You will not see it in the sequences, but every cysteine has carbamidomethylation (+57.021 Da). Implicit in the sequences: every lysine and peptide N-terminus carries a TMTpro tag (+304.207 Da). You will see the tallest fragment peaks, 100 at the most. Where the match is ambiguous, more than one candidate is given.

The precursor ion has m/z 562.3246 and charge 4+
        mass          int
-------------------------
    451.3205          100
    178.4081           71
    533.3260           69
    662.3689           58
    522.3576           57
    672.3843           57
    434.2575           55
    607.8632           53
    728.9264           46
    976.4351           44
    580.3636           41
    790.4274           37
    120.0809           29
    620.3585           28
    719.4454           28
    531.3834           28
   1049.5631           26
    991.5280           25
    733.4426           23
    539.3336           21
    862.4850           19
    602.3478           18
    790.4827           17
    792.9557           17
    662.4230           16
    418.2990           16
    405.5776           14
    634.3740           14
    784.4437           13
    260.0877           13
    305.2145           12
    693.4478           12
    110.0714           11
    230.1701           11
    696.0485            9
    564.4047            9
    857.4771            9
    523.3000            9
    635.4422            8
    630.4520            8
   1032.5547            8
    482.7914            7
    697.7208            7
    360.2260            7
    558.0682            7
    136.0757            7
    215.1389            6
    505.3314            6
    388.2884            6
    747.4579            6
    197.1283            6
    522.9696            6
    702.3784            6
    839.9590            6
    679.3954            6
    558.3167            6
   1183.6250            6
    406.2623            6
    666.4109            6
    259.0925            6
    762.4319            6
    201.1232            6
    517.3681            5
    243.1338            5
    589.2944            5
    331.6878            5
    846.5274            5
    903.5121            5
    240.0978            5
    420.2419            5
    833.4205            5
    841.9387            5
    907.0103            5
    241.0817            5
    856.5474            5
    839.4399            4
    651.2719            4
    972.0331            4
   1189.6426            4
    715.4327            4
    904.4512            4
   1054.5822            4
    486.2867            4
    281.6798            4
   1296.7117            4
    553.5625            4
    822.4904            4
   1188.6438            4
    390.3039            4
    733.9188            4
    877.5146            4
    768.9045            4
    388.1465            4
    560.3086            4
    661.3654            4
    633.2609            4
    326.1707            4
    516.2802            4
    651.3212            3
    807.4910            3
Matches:
#1 EVEQLEHLRDELK, secure
Molecular formula: C86[13C]14H166N22[15N]4O31
Calculated monoisotopic mass: 2245.2563 Da
Explained intensity: 48%
Bonds covered: 11 of 12
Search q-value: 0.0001
Organism: Homo sapiens
Precursor neutral mass: 2245.269 Da
Order not shown by the fragments: R9-D10
Interpreted peaks:
  451.3205 y1
  564.4047 y2
  693.4478 y3
  482.7914 y5++
  539.3336 y6++
  607.8632 y7++
  405.5776 y7+++
  672.3843 y8++
  728.9264 y9++
  486.2867 y9+++
  792.9557 y10++
  857.4771 y11++
  907.0103 y12++
  434.2575 b1
  533.3260 b2
  662.3689 b3
  790.4274 b4
  903.5121 b5
  1032.5547 b6
  841.9387 b11++
  784.4437 y10-NH3++
  768.9045 b10-NH3++
  833.4205 b11-NH3++
  406.2623 a1
  505.3314 a2
  634.3740 a3
  762.4319 a4
  558.0682 precursor-NH3++++
  215.1389 int LE-CO
  243.1338 int LE
  110.0714 imm(H)
  305.2145 cleaved tag
  558.3167 precursor-NH3++++ M+1

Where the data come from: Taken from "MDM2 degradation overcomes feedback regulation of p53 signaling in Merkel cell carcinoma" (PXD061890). Organism(s): Homo sapiens. Proteolysis: trypsin. Spectra from Orbitrap Fusion Lumos, fragmentation method HCD.